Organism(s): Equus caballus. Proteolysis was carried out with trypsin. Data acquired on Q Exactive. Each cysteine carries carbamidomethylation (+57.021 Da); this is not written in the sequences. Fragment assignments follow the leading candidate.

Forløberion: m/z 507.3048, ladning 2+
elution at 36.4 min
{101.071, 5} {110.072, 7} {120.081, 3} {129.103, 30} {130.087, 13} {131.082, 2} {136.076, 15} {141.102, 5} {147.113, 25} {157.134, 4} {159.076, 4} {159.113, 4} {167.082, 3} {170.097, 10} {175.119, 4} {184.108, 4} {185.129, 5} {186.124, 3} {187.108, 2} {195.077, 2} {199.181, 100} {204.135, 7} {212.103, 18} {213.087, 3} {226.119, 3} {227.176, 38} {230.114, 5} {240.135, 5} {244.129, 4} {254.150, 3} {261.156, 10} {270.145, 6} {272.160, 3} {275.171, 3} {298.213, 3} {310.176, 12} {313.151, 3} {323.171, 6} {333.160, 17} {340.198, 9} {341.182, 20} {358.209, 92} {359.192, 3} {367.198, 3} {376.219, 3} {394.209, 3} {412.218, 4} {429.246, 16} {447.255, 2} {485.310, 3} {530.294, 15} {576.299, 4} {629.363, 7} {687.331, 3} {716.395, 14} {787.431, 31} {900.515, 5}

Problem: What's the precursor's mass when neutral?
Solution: First m/z − 1.00728, then × 2: 1012.595 Da.

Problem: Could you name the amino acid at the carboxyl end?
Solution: Lysine, symbol K.

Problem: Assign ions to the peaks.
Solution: 129.103 is y1-18; 130.087 is y1-17; 131.082 is internal-AS-28; 147.113 is y1; 157.134 is internal-LA-28; 159.076 is internal-AS; 159.113 is internal-SV-28; 184.108 is internal-PN-28; 185.129 is internal-LA; 187.108 is internal-SV; 199.181 is a2; 212.103 is internal-PN; 227.176 is b2; 244.129 is y2-17; 254.150 is internal-LAS-18; 261.156 is y2; 270.145 is internal-TAP; 272.160 is internal-LAS; 298.213 is b3; 340.198 is y3-18; 341.182 is y3-17; 358.209 is y3; 359.192 is internal-ASVT; 412.218 is y4-17; 429.246 is y4; 530.294 is y5; 629.363 is y6; 716.395 is y7; 787.431 is y8; 900.515 is y9

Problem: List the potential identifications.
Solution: LLASVTAPNK, almost certain

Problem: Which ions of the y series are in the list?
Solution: y1, y2, y3, y4, y5, y6, y7, y8 and y9.

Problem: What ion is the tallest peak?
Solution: m/z 199.181 is due to a2, that is, the first 2 residues (LL), charge 1+, minus CO.